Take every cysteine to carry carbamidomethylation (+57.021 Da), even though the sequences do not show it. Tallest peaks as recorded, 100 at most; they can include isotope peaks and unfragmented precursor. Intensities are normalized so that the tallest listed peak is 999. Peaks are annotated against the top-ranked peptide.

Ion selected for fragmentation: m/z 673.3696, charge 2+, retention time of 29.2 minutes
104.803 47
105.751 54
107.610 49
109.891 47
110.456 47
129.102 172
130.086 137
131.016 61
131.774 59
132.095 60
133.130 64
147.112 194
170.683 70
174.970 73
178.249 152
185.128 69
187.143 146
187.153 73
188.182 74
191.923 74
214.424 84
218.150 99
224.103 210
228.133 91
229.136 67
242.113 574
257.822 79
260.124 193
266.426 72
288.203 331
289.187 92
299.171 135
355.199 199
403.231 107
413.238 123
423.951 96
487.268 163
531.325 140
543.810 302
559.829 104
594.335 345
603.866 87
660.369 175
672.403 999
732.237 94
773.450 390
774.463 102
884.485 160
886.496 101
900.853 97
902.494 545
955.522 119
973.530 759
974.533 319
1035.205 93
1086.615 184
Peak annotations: 147.112 [y1], 218.150 [y2], 289.187 [y3], 403.231 [y4], 531.325 [y5], 660.369 [y6], 773.450 [y7], 902.494 [y8], 973.530 [y9], 487.268 [y9++], 1086.615 [y10], 543.810 [y10++], 594.335 [y11++], 260.124 [b3], 129.102 [y1-H2O], 130.086 [y1-NH3], 884.485 [y8-H2O], 955.522 [y9-H2O], 242.113 [b3-H2O], 355.199 [b4-H2O], 185.128 [internal-LA], 974.533 [y9 isotope]
Best match: GTTLAELEKNAAK
Match probability: 99%
PTMs: none; Calculated mass: 1344.7249 Da; Intensity explained: 57%; Bonds covered: 11 of 12; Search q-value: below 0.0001

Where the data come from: This one is from Prevotella intermedia ATCC 25611 = DSM 20706. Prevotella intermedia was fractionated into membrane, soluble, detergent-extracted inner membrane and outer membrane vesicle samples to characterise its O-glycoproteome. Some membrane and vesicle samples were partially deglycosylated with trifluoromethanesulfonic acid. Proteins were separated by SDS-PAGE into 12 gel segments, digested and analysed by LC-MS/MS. The sample: strain: ATCC 25611. Proteolysis was carried out with trypsin. The spectra were recorded on Orbitrap Fusion Lumos.